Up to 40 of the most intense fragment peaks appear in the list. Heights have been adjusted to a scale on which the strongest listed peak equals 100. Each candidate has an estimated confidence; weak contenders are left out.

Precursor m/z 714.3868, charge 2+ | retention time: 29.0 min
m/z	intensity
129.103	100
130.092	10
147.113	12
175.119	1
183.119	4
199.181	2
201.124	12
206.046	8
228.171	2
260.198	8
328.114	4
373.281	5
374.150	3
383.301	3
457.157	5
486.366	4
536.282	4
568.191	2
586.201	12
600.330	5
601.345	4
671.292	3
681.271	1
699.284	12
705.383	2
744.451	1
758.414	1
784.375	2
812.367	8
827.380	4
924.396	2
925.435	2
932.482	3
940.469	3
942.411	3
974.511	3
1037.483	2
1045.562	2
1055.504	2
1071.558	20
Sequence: EVKPDDEEILLK
ID confidence: 99%
Modified residues: none; Molecular formula: C63H106N14O23; Calculated monoisotopic mass: 1426.7555 Da; Mass error: +2.5 ppm; From protein: Thermosome subunit (PFDSM3638_09940, A0A5C0XS07); Residues: 145-156; Order not fixed by the main ion series: E1-V2
Interpreted peaks: 129.103: y1-H2O; 147.113: y1; 201.124: a2; 260.198: y2; 328.114: int(PDD); 373.281: y3; 457.157: int(PDDE); 486.366: y4; 536.282: y9^2+; 586.201: int(PDDEE); 600.330: y10^2+; 699.284: int(PDDEEI); 705.383: precursor-H2O^2+; 744.451: y6; 924.396: b8-H2O; 942.411: b8; 974.511: y8; 1037.483: b9-H2O; 1071.558: y9

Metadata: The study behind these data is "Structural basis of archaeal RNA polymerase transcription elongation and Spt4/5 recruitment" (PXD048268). In terms of species, the sample is from Pyrococcus furiosus. Sample conditions: strain: HisOnly; material: His-tag affinity eluate from cell lysate; genotype: plasmid expressing 6xHis-tag only; treatment: pulldown bait: His-tag only (control); time: 12 hours growth; medium: half-strength SME with yeast extract, peptone, pyruvate; setting: 95 °C, anaerobic. The peptides result from digestion with trypsin. Spectra were acquired on Q Exactive HF.